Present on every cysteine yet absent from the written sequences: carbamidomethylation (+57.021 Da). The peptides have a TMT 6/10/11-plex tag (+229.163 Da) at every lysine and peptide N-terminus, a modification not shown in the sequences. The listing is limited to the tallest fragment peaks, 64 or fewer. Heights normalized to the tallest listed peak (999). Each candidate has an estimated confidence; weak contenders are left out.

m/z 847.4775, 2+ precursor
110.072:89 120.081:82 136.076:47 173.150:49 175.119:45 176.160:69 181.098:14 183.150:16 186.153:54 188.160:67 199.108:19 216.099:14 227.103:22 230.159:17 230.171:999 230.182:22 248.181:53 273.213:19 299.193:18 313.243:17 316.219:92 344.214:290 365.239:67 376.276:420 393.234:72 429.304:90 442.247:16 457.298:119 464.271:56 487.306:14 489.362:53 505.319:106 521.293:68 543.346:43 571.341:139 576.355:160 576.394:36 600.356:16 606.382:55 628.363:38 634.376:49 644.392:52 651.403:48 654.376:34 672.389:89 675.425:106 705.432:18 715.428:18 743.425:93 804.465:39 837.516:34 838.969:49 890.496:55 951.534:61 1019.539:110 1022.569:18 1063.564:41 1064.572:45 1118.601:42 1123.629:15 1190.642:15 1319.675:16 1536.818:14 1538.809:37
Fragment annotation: 376.28 is y1 +K, 505.32 is y2 +E, 576.36 is y3 +A, 675.43 is y4 +V, 804.47 is y5 +E, 951.53 is y6 +F, 1022.57 is y7 +A, 1123.63 is y8 +T, 344.21 is b1 +N, 457.30 is b2 +L, 571.34 is b3 +N, 672.39 is b4 +T, 743.43 is b5 +A, 890.50 is b6 +F, 1019.54 is b7 +E, 1118.60 is b8 +V, 487.31 is y2-H2O, 654.38 is b4-H2O, 316.22 is a1, 429.30 is a2, 543.35 is a3, 644.39 is a4, 715.43 is a5, 838.97 is precursor-NH3²⁺, 216.10 is int NT, 120.08 is immonium F, 230.17 is tag ion
Suggested sequence: NLNTAFEVAEK
ID confidence: good
Runners-up: none found
Explained intensity: 70%
Cleavages seen: 10 of 10
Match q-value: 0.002
Precursor neutral mass: 1692.940 Da
Termini: one end was not made by the enzyme

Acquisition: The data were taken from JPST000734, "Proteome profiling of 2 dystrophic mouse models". Species sampled: Mus musculus. The sample: strain: C57BL/6 background; material: tibialis anterior muscle; health: mixed: healthy and Duchenne muscular dystrophy models; time: 80 weeks of age; multiplexed genotypes: wild type, mdx, mdx52 (3 mice each); fraction: IEF fraction 61. Proteins were proteolysed with trypsin. Run on Q Exactive, fragmented with HCD.